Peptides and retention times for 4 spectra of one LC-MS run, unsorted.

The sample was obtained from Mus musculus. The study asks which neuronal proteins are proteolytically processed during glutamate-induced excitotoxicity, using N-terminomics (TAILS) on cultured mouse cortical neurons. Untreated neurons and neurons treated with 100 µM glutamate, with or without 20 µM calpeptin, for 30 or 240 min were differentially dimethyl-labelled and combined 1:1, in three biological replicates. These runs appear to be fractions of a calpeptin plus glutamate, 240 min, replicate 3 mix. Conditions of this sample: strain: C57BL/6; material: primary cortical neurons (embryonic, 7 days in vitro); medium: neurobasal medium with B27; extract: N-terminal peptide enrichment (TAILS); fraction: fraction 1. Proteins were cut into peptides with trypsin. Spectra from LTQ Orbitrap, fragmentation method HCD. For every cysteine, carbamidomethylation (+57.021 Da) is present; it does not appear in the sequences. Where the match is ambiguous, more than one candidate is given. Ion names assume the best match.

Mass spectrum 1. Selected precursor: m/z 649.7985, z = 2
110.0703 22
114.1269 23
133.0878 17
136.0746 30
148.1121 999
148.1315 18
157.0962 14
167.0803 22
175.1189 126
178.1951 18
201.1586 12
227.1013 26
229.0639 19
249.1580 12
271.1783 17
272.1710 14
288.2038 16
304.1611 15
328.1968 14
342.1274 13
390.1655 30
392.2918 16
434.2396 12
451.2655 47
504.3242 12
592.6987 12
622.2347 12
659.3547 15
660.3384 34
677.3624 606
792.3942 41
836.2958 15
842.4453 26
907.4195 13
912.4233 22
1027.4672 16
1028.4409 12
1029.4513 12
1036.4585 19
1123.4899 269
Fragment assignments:
  136.07 Imm-Y
  148.11 a1
  175.12 y1
  227.10 int PE
  271.18 y2-NH3
  288.20 y2
  342.13 int DPE
  390.17 int PEY
  434.24 y3-NH3
  451.27 y3
  622.23 b5
  659.35 y5-H2O
  660.34 y5-NH3
  677.36 y5
  792.39 y6
  907.42 y7
  1036.46 y8
  1123.49 y9
ID: (me2)-FSEDDPEYLR (confidence 0.90)
RT: 63.4 min

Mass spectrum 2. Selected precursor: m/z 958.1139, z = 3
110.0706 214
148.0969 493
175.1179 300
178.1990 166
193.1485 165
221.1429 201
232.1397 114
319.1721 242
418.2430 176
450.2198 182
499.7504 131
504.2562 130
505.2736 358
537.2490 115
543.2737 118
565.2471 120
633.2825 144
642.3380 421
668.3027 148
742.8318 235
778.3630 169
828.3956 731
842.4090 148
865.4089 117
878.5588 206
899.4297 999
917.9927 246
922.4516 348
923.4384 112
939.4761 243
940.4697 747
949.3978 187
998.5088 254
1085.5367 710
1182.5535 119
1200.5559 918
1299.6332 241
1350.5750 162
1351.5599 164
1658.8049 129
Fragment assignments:
  110.07 Imm-H
  175.12 y1
  193.15 a2
  221.14 b2
  232.14 y2
  319.17 y3
  418.24 y4
  450.22 y9 2+
  499.75 b11 2+
  504.26 b5
  505.27 y5
  543.27 y11 2+
  642.34 y6
  742.83 b17-H2O 2+
  778.36 b18-H2O 2+
  828.40 y8
  842.41 b9
  899.43 y9
  923.44 b10-H2O
  998.51 y10
  1085.54 b12
  1182.55 y12-H2O
  1200.56 y12
  1299.63 y13
  1658.80 y18
ID: (me2+4)-TSPADHGGSVGSESGGSAVDSVAGEHSVSGR (confidence 0.90)
RT: 43.6 min

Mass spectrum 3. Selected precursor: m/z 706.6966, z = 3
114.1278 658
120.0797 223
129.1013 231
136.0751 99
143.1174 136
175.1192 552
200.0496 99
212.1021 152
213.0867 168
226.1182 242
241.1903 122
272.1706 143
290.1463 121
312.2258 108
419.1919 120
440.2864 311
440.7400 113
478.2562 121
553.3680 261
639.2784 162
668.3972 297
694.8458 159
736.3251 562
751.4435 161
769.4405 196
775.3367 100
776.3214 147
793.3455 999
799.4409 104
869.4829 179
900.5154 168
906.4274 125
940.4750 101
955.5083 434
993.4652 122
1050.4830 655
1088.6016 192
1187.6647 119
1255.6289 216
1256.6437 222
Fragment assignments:
  114.13 a1
  136.08 Imm-Y
  175.12 y1
  212.10 int GPG
  241.19 b2
  290.15 y2
  312.23 b3
  419.19 y3
  440.29 b4
  553.37 b5
  639.28 y5
  668.40 b6
  736.33 y6
  751.44 b7-H2O
  769.44 b7
  775.34 y7-H2O
  776.32 y7-NH3
  793.35 y7
  906.43 y8
  955.51 b9
  993.47 y9
  1050.48 y10
ID: (me2)-LVAQLDTEGIGSLGPGYEDR (confidence 0.90)
RT: 96.5 min

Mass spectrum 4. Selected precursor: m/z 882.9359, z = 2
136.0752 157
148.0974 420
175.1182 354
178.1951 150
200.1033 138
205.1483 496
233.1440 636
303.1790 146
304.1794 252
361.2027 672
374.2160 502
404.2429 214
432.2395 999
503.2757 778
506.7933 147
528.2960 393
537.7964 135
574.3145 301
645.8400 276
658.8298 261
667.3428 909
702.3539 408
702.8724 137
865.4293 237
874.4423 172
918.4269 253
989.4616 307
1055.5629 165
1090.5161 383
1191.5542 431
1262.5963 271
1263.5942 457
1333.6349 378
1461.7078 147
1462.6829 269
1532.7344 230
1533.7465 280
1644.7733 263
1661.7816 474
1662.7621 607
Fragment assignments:
  175.12 y1
  200.10 int AGA
  205.15 a2
  233.14 b2
  303.18 y3
  304.18 b3
  361.20 b4
  374.22 y4
  404.24 a5
  432.24 b5
  503.28 b6
  574.31 b7
  702.35 y8
  918.43 y10
  989.46 y11
  1090.52 y12
  1191.55 y13
  1333.63 y15
  1461.71 y17
  1462.68 b17
  1532.73 y18
  1533.75 y18 M+1
  1644.77 y19-NH3
  1661.78 y19
ID: (me2+4)-AEAGAAATTASEAGAEAGAR (confidence 0.90)
RT: 41.0 min